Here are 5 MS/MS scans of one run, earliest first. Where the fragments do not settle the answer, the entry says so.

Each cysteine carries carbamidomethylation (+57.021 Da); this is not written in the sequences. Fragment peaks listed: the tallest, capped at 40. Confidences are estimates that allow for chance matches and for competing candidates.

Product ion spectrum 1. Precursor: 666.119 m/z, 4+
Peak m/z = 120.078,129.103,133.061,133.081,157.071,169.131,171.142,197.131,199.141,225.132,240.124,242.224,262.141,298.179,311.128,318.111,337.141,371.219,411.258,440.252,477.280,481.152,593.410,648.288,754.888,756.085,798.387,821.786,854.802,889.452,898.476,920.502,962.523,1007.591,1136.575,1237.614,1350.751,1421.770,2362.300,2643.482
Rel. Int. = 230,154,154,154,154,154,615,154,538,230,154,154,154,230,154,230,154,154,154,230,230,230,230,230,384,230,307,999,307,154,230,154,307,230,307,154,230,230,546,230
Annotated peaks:
120.078,immonium F
129.103,y_1-H2O
197.131,internal-PV
199.141,b_2
262.141,y_2
298.179,internal-VTP
754.888,y_14^2
821.786,y_23^3
854.802,y_24^3
889.452,y_17-H2O^2
898.476,y_17^2
920.502,y_8
962.523,y_18^2
1136.575,y_10
1237.614,y_11
1421.770,y_13
2362.300,y_22
Candidate peptides:
* VVTPVIEKTVSSAITESFQRGIGDK (very likely)
Calculated monoisotopic mass: 2660.4385 Da
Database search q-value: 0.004

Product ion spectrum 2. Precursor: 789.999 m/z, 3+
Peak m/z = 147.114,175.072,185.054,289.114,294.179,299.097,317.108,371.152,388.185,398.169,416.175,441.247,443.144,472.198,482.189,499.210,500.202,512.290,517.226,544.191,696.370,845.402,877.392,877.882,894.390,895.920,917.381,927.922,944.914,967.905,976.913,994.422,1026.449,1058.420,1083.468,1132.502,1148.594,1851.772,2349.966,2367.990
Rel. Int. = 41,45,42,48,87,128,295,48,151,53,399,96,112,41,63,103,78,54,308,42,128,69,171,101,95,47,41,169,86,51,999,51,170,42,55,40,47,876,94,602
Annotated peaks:
147.114,y_1
175.072,a_2
185.054,b_2-H2O
289.114,a_3
294.179,y_2
299.097,b_3-H2O
317.108,b_3
388.185,a_4
398.169,b_4-H2O
416.175,b_4
441.247,y_3
443.144,internal-PDDD
499.210,b_5-H2O
500.202,b_5-NH3
512.290,y_4
517.226,b_5
696.370,y_6
877.392,y_16-H3PO4^2
917.381,y_16-H2O^2
927.922,y_17-H3PO4^2
944.914,y_17-CH4SO^2
967.905,y_17-H2O^2
976.913,y_17^2
1026.449,y_18^2
1058.420,b_10
1083.468,y_19^2
1851.772,y_16
2367.990,prec
Candidate peptides:
* DSNVTPDDDVSGM(ox)RS(ph)PSAFFK (likely)
* DSNVTPDDDVS(ph)GM(ox)RSPSAFFK (long shot)
The fragments leave the site open.

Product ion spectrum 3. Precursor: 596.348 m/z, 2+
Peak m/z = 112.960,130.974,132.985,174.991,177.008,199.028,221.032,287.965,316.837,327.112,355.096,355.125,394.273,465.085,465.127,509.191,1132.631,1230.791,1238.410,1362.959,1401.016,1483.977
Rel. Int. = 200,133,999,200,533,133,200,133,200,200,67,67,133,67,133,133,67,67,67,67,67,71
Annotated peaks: -
Candidate peptides: unidentified

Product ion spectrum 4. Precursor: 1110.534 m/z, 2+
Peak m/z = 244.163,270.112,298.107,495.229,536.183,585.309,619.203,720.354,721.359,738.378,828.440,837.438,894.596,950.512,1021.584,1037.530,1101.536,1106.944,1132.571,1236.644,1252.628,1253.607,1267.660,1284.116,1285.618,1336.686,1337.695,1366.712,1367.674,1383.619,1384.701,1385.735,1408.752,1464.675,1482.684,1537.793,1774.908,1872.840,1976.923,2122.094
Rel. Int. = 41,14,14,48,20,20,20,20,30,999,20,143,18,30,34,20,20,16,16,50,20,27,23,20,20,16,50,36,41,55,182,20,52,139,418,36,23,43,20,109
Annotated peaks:
244.163,y_2
585.309,b_6-H3PO4
720.354,y_7-H2O
721.359,y_7-NH3
738.378,y_7
837.438,y_8
950.512,y_9
1021.584,y_10
1101.536,prec-H2O^2
1236.644,y_12
1285.618,b_13-H3PO4
1337.695,y_13
1383.619,b_13
1384.701,b_14-H3PO4
1408.752,y_14
1464.675,b_14-H2O
1482.684,b_14
1537.793,y_15
1774.908,y_18-H3PO4
1872.840,y_18
1976.923,b_19
Candidate peptides:
* LSFPS(ph)AEATSQAIVPPNGEPK (likely)
* LS(ph)FPSAEATSQAIVPPNGEPK (long shot)
The fragments leave the site open.

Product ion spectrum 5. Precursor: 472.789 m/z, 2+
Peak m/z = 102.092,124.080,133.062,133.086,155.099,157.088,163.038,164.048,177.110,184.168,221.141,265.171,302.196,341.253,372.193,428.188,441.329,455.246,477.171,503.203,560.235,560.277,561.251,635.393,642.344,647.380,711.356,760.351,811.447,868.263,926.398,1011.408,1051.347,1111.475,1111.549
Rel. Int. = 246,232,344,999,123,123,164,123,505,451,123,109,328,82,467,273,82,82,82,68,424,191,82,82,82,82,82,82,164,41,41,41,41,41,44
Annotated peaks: -
Candidate peptides: no peptide assigned

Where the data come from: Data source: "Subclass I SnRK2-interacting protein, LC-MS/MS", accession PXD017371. The analysed material came from Arabidopsis thaliana. Subclass I SnRK2-GFP or GFP-only expressing Arabidopsis seedlings were treated with mannitol and immunoprecipitated with anti-GFP beads to find interacting proteins. Identified by LC-MS/MS, with GFP-only plants as the control for nonspecific binders. Co-IP with anti-GFP MicroBeads, in-gel Trypsin/Lys-C digestion, GL-Tip SDB/GC desalting; nanoLC (C18 monolithic column) with TripleTOF 5600, top 20 data-dependent MS/MS. Conditions of this sample: material: seedlings, GFP immunoprecipitate; extract: anti-GFP co-immunoprecipitation. Proteins were cut into peptides with trypsin. These spectra were measured on TripleTOF 5600.